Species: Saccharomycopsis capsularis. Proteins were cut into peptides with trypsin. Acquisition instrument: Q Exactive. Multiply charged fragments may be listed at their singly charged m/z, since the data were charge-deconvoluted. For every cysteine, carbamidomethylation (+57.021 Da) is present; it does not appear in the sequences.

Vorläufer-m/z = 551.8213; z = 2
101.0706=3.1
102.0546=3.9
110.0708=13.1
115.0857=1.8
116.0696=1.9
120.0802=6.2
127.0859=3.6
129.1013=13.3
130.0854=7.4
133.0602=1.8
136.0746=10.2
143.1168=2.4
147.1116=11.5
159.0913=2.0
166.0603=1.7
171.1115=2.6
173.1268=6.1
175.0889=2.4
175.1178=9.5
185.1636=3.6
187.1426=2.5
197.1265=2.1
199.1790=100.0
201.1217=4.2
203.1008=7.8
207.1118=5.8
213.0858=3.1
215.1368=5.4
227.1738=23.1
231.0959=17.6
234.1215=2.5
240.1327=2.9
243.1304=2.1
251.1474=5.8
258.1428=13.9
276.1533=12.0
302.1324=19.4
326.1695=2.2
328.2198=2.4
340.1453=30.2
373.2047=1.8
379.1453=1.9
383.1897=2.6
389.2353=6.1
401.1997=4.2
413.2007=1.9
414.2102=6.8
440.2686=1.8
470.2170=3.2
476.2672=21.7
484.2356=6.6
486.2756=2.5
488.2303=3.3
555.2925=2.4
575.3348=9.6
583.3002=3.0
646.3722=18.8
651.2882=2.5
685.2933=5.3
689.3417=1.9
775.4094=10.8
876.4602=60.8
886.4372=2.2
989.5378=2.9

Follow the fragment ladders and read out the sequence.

The precursor m/z of 551.8213 at charge 2+ translates to a neutral mass of 1101.628 Da.

Reading from the C-terminal end, the y series starts at water plus a proton (19.018):
y1 147.1116: +128.0938 = K
y2 276.1533: +129.0417 = E
y3 389.2353: +113.0820 = L/I
y4 476.2672: +87.0319 = S
y5 575.3348: +99.0676 = V
y6 646.3722: +71.0374 = A
y7 775.4094: +129.0372 = E
y8 876.4602: +101.0508 = T
y9 989.5378: +113.0776 = L/I
The whole peptide (MH+) lies 113.10 above the last y ion, matching L/I

For the b series, read from the N-terminus and start from a proton (1.007):
b2 227.1738: +226.1665 = maybe L/I + L/I
b3 328.2198: +101.0460 = T

The spectrum matches IITEAVSIEK, whose calculated mass is 1101.628 Da. The ladders do not distinguish L from I.

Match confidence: 0.99
Fragment ions: {"147.11": "y1 +K", "276.15": "y2 +E", "389.24": "y3 +I", "476.27": "y4 +S", "575.33": "y5 +V", "646.37": "y6 +A", "775.41": "y7 +E", "876.46": "y8 +T", "989.54": "y9 +I", "227.17": "b2 +II", "328.22": "b3 +T", "129.10": "y1-18", "130.09": "y1-17", "258.14": "y2-18", "199.18": "a2", "143.12": "int. AV-28", "171.11": "int. AV", "173.13": "int. SI-28", "187.14": "int. IT-28", "197.13": "int. IT-18", "201.12": "int. SI", "203.10": "int. TE-28", "213.09": "int. TE-18", "215.14": "int. IT", "231.10": "int. TE", "243.13": "int. IE", "302.13": "int. TEA", "401.20": "int. TEAV", "102.05": "immonium E"}